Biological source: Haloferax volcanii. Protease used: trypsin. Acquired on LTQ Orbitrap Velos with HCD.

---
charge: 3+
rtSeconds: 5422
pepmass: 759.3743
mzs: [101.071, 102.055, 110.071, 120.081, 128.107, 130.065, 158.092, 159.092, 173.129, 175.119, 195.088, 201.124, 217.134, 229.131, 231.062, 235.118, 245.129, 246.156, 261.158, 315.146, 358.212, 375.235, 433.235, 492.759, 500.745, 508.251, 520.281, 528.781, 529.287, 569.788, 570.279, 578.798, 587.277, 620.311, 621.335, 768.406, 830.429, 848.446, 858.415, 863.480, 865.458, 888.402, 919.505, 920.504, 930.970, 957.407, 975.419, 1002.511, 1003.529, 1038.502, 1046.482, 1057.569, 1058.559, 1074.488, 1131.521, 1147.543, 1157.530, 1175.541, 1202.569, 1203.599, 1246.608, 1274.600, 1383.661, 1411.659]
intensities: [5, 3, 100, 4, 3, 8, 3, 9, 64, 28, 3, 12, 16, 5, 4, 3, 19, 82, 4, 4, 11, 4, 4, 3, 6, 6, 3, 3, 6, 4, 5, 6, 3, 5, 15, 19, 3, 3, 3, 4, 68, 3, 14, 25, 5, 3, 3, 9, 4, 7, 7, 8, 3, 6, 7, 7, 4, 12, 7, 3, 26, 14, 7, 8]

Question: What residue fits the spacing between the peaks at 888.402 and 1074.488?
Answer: Peak-to-peak difference 186.086; matches tryptophan (W), residue mass 186.079.

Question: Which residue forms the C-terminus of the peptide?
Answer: R, that is, arginine.

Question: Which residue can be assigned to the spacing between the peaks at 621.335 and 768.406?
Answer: The match is phenylalanine (F): gap 147.071, residue mass 147.068.

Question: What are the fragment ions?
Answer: 175.119: y1 +R, 246.156: y2 +A, 508.251: y4 +FD, 621.335: y5 +L, 768.406: y6 +F, 865.458: y7 +P, 433.235: y7 2+, 1002.511: y8 +H, 1038.502: y17 2+, 201.124: b2 +TV, 888.402: b8, 1074.488: b9 +W, 1175.541: b10 +T, 1274.600: b11 +V, 1411.659: b12 +H, 158.092: y1-NH3, 229.131: y2-NH3, 492.759: y8-H2O 2+, 1157.530: b10-H2O, 173.129: a2, 1147.543: a10, 1246.608: a11, 1383.661: a12, 217.134: internal-PF-CO, 235.118: internal-HP, 245.129: internal-PF, 261.158: internal-FL, 358.212: internal-PFL, 620.311: internal-PFLFD, 102.055: imm(E), 110.071: imm(H), 120.081: imm(F), 159.092: imm(W)

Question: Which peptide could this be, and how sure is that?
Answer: TVTDEGREWTVHPFLFDAR (confidence 0.99)

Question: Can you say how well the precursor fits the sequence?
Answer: Calculated m/z: 759.3747; error: -0.5 ppm.

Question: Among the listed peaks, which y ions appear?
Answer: y1, y2, y4, y5, y6, y7, y8 and y17.